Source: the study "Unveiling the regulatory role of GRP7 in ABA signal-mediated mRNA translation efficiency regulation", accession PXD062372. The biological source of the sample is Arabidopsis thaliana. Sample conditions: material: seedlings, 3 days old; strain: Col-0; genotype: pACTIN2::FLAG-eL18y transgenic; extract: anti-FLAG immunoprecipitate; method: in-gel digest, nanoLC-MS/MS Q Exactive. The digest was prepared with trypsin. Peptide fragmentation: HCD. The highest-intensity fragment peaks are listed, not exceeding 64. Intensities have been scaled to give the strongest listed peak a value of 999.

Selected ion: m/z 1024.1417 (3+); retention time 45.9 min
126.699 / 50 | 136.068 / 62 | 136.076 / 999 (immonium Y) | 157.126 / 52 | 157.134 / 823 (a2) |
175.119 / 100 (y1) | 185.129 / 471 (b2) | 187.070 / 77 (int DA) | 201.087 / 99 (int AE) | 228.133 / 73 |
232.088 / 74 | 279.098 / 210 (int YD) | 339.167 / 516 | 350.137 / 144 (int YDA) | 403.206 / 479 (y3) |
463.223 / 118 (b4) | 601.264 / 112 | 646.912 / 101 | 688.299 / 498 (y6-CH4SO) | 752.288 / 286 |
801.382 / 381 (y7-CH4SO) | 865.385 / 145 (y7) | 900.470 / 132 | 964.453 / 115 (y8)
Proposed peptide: ALYDAELSQM(ox)QTHISDTSVVLSM(ox)DNNR
Match confidence: highly likely
Runners-up: none
Modifications: oxidation on M10 and oxidation on M23 | Elemental formula: C126H204N36O49S2 | Monoisotopic mass: 3069.4019 Da | Mass error: +0.4 ppm | Explained intensity: 76% | Backbone bonds with an ion: 6 of 26 | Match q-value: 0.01 | Order not fixed by the main ion series: A1-L2, Y3-D4, A5-V19, L21-D24